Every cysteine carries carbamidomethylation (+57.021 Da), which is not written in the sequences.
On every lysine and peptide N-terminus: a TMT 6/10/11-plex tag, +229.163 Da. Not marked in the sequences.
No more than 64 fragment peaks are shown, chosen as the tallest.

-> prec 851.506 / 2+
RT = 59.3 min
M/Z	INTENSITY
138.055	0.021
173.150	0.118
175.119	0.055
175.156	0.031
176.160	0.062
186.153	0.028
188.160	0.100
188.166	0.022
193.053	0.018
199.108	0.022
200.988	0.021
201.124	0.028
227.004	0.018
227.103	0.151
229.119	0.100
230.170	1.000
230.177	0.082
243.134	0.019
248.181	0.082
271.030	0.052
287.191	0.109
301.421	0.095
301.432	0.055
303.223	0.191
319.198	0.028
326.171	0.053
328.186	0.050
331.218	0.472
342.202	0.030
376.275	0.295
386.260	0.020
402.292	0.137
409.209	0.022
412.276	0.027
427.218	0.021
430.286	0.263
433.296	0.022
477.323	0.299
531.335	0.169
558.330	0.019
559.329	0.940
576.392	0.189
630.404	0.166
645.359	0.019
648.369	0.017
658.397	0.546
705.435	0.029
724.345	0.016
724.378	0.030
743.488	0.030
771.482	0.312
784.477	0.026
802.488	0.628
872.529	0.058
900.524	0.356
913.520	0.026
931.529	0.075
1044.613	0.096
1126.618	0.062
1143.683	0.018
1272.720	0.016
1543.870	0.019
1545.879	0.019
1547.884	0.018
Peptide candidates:
1. TVEVLEPEVTK, firm
Chemical formula: C71[13C]8H134N14[15N]2O24
Calculated monoisotopic mass: 1700.9966 Da
Matched intensity: 85%
Cleavages seen: 10 of 10
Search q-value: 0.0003
Interpreted peaks: [(199.108, "EP-CO internal"), (201.124, "VT internal"), (227.103, "EP internal"), (229.119, "VE internal"), (230.170, "cleaved tag"), (243.134, "LE internal"), (303.223, "a1+"), (326.171, "PEV internal"), (328.186, "VEV internal"), (331.218, "b1+"), (342.202, "EVL internal"), (376.275, "y1+"), (402.292, "a2+"), (412.276, "b2-H2O+"), (427.218, "PEVT internal"), (430.286, "b2+"), (477.323, "y2+"), (531.335, "a3+"), (559.329, "b3+"), (576.392, "y3+"), (630.404, "a4+"), (658.397, "b4+"), (705.435, "y4+"), (743.488, "a5+"), (771.482, "b5+"), (784.477, "y5-H2O+"), (802.488, "y5+"), (872.529, "a6+"), (900.524, "b6+"), (913.520, "y6-H2O+"), (931.529, "y6+"), (1044.613, "y7+"), (1126.618, "b8+"), (1143.683, "y8+"), (1272.720, "y9+")]

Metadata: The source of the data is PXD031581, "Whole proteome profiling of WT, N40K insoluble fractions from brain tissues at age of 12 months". The origin of the sample is Mus musculus. The sample: run type: fraction series; material: hippocampus; time: 12 months of age; extract: RIPA-insoluble fraction (8 M urea, 2% SDS); tmt mix: wild type and N40K transgenic; fraction: 34. Protease used: trypsin. Instrument: Q Exactive HF (fragmentation by HCD).